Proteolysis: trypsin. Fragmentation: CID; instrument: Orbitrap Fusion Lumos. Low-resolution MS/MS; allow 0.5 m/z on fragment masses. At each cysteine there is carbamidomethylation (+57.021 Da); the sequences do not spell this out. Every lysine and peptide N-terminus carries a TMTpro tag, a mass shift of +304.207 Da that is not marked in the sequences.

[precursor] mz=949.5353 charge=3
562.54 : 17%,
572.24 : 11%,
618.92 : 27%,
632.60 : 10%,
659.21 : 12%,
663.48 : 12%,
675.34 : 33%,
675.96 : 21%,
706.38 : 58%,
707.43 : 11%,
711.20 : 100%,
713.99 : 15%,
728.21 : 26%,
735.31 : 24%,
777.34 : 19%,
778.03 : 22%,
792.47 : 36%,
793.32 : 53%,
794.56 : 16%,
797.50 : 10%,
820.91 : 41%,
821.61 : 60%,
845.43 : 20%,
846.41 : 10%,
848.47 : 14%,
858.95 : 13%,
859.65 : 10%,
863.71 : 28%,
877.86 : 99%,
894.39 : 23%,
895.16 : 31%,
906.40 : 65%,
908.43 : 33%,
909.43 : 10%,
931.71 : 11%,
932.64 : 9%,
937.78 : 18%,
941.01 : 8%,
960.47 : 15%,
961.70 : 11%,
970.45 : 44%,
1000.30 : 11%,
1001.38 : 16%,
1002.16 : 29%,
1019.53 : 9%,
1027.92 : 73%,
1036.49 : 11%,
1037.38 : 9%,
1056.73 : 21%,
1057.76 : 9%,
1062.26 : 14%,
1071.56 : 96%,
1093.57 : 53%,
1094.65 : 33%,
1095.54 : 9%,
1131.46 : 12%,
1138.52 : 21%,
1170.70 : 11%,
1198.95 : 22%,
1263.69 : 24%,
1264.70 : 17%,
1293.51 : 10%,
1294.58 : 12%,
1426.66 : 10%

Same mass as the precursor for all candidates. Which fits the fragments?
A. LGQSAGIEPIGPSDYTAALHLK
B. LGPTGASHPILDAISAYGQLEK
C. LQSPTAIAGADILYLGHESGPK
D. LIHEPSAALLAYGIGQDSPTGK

LIHEPSAALLAYGIGQDSPTGK, option D. The b and y ions that match come to 5 for A, 5 for B, 2 for C and 23 for D.

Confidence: 99%
Fragment annotation:
mz,ion
562.54,b8++
618.92,b9++
675.34,b10++
706.38,y4
707.43,y4 iso1
711.20,b11++
713.99,y11++
792.47,b12++
793.32,y5
797.50,b4
820.91,b13++
877.86,b14++
894.39,b5
906.40,b15++
908.43,y6
909.43,y6 iso1
970.45,b16++
1027.92,b17++
1036.49,y7
1037.38,y7 iso1
1071.56,b18++
1093.57,y8
1094.65,y8 iso1
1198.95,b21++
1263.69,y10
1264.70,y10 iso1
1426.66,y11